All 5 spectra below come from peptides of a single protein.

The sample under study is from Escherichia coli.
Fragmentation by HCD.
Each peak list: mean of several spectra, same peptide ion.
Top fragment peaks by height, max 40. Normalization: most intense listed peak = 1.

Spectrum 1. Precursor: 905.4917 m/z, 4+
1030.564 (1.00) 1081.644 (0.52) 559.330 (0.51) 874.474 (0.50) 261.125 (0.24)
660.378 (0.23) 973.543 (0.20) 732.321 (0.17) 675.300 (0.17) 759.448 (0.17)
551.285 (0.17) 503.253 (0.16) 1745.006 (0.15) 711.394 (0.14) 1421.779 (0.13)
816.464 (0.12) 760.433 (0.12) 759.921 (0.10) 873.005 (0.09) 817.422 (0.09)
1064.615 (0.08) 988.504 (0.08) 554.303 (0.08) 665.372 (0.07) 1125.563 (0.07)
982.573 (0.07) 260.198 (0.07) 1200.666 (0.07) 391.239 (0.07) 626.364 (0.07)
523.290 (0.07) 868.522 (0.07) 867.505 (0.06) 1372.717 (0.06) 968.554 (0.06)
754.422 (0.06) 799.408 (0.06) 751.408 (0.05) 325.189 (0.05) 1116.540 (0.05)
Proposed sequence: ITLQNGKLNVPENPIIPYIEGDGIGVDVTPAMLK [confident, 99%]
Assignments:
- y2, 260.198
- y3, 391.239
- y5, 559.330
- y6, 660.378
- y7, 759.448
- y8, 874.474
- y9, 973.543
- y10, 1030.564
- y12, 1200.666
- y14, 1372.717
- b8, 868.522
- b9, 982.573
- b10, 1081.644
- b13, 1421.779
- b13²⁺, 711.394
- b14²⁺, 759.921
- b15²⁺, 816.464
- b16, 1745.006
- b16²⁺, 873.005
- y16-NH3²⁺, 799.408
- b10-NH3, 1064.615
- internal PY, 261.125
- internal NPI, 325.189
- internal PYIE, 503.253
- internal PENPI, 551.285
- internal PYIEGD, 675.300
- b14²⁺ 13C, 760.433

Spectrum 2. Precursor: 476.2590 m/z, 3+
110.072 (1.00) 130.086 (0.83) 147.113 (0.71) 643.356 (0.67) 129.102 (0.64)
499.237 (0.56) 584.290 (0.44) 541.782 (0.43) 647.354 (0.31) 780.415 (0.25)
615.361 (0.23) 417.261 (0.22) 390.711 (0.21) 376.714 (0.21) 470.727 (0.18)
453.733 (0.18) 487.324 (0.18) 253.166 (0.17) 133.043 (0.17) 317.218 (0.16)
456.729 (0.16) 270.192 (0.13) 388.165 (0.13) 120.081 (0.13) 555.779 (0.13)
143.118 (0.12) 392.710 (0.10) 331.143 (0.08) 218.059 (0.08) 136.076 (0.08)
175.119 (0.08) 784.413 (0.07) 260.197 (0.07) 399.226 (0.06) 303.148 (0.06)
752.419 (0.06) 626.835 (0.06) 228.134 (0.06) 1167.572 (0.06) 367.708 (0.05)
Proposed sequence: IRFPEHC[Carbamidomethyl]GIGIK [confident, 99%]
Assignments:
- y1, 147.113
- y2, 260.197
- y3, 317.218
- y5, 487.324
- y6, 647.354
- y7, 784.413
- y7²⁺, 392.710
- b2, 270.192
- b3, 417.261
- b5, 643.356
- b6, 780.415
- b6²⁺, 390.711
- b7²⁺, 470.727
- b8²⁺, 499.237
- b9²⁺, 555.779
- b10, 1167.572
- b10²⁺, 584.290
- y1-H2O, 129.102
- y1-NH3, 130.086
- b2-NH3, 253.166
- a5, 615.361
- a6, 752.419
- internal C[Carbamidomethyl]G, 218.059
- internal GIG, 228.134
- internal C[Carbamidomethyl]GI, 331.143
- internal C[Carbamidomethyl]GIG, 388.165
- imm. H, 110.072
- imm. F, 120.081
- imm. C(cam), 133.043

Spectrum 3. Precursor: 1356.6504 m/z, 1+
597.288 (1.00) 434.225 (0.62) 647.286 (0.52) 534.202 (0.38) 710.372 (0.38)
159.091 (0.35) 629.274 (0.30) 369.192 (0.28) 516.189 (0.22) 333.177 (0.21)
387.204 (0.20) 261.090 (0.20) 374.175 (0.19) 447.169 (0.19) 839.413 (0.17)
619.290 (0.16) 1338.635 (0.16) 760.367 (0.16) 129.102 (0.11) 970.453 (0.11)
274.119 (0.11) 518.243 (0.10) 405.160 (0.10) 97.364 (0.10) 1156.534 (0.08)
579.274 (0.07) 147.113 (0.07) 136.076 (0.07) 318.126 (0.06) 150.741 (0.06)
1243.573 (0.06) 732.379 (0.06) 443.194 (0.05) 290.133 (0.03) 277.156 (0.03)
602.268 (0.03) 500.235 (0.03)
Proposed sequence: ISWMEIYTGEK [confident, 99%]
Assignments:
- y1, 147.113
- y3, 333.177
- y4, 434.225
- y5, 597.288
- y6, 710.372
- y7, 839.413
- y8, 970.453
- y9, 1156.534
- y10, 1243.573
- b3, 387.204
- b4, 518.243
- b5, 647.286
- b6, 760.367
- y1-H2O, 129.102
- y5-H2O, 579.274
- b5-H2O, 629.274
- a5, 619.290
- a6, 732.379
- p-H2O, 1338.635
- internal ME, 261.090
- internal SW, 274.119
- internal IY, 277.156
- internal WM-CO, 290.133
- internal WM, 318.126
- internal MEI, 374.175
- internal SWM, 405.160
- internal WME, 447.169
- internal SWME, 534.202
- imm. Y, 136.076
- imm. W, 159.091

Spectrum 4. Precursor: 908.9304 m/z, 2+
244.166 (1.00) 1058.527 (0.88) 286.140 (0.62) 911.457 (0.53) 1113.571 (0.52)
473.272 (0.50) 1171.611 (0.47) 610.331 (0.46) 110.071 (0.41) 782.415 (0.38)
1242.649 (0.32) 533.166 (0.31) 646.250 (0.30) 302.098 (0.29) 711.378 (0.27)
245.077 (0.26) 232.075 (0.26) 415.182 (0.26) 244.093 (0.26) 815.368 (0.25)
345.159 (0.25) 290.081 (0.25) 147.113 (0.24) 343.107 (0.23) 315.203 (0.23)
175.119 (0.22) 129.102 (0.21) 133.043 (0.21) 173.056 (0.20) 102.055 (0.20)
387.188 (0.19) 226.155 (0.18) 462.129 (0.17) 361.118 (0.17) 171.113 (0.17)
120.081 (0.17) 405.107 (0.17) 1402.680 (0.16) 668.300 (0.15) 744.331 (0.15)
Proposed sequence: IGDEC[Carbamidomethyl]ALFEATHGTAPK [confident, 99%]
Assignments:
- y1, 147.113
- y2, 244.166
- y3, 315.203
- y5, 473.272
- y6, 610.331
- y7, 711.378
- y8, 782.415
- y9, 911.457
- y10, 1058.527
- y11, 1171.611
- y12, 1242.649
- y13, 1402.680
- b2, 171.113
- b3, 286.140
- b4, 415.182
- b6, 646.250
- y1-H2O, 129.102
- y2-H2O, 226.155
- y15-NH3²⁺, 815.368
- a4, 387.188
- internal GD, 173.056
- internal C[Carbamidomethyl]A, 232.075
- internal DE, 245.077
- internal EC[Carbamidomethyl], 290.081
- internal GDE, 302.098
- internal EC[Carbamidomethyl]A-H2O, 343.107
- internal C[Carbamidomethyl]AL, 345.159
- internal EC[Carbamidomethyl]A, 361.118
- internal DEC[Carbamidomethyl], 405.107
- internal GDEC[Carbamidomethyl], 462.129
- imm. E, 102.055
- imm. H, 110.071
- imm. F, 120.081
- imm. C(cam), 133.043

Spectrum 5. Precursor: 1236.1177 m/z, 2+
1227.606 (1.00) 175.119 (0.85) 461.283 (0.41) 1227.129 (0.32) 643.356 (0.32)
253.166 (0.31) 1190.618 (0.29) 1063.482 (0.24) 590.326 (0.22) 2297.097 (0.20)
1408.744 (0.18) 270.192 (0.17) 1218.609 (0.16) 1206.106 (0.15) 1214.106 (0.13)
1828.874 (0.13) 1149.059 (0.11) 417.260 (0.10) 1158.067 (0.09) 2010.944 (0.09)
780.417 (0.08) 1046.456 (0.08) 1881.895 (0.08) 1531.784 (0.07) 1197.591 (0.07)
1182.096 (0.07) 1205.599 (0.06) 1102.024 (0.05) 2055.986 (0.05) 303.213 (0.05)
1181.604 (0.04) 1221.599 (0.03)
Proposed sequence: IRFPEHC[Carbamidomethyl]GIGIKPC[Carbamidomethyl]SEEGTKR [confident, 99%]
Assignments:
- y1, 175.119
- y2, 303.213
- y4, 461.283
- y5, 590.326
- y9, 1063.482
- y14, 1531.784
- y16, 1828.874
- b2, 270.192
- b3, 417.260
- b5, 643.356
- b6, 780.417
- b12, 1408.744
- b16, 1881.895
- b17, 2010.944
- b20, 2297.097
- b20²⁺, 1149.059
- y9-NH3, 1046.456
- b2-NH3, 253.166
- p-NH3²⁺, 1227.606

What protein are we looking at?
Isocitrate dehydrogenase [NADP] (icd, P08200).

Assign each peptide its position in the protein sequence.
ITLQNGKLNVPENPIIPYIEGDGIGVDVTPAMLK (14-47), ISWMEIYTGEK (63-73), IRFPEHCGIGIK (188-199), IRFPEHCGIGIKPCSEEGTKR (188-208), IGDECALFEATHGTAPK (328-344).

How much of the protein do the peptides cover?
83 of 416 residues, which is 20%.